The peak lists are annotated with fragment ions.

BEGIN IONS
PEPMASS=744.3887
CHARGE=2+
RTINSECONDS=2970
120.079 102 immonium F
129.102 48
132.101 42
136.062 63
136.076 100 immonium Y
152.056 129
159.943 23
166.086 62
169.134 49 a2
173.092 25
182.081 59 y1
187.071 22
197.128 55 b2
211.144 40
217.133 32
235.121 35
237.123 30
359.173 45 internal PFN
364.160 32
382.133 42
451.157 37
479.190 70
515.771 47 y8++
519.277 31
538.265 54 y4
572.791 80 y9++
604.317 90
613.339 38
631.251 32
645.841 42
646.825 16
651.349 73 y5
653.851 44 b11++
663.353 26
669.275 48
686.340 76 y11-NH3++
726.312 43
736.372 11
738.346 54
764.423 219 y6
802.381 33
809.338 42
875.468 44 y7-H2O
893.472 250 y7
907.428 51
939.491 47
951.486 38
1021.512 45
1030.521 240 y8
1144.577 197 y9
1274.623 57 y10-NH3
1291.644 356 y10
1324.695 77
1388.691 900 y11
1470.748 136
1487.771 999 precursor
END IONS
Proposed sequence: VPFNHEILREAY
Reliability: 0.99
Matched intensity: 71%
Bond coverage: 9 of 11
Source protein: COP9 signalosome complex subunit 6 (COPS6, Q7L5N1)
Precursor neutral mass: 1486.763 Da
Order not shown by the fragments: R9-A11

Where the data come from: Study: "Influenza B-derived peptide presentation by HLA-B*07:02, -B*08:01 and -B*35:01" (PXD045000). In terms of species, the sample is from Homo sapiens. The study identifies influenza B virus peptides presented by HLA-B*07:02, -B*08:01 and -B*35:01, using C1R B-lymphoblastoid cells transfected with each allele, infected with influenza B or left uninfected, and profiling HLA class I immunopeptidomes. This deposit holds the uninfected C1R.B*07:02 and C1R.B*35:01 samples, each split into 9 peptide fraction pools. No protease was used to prepare these peptides. What were the spectra measured on? Q Exactive.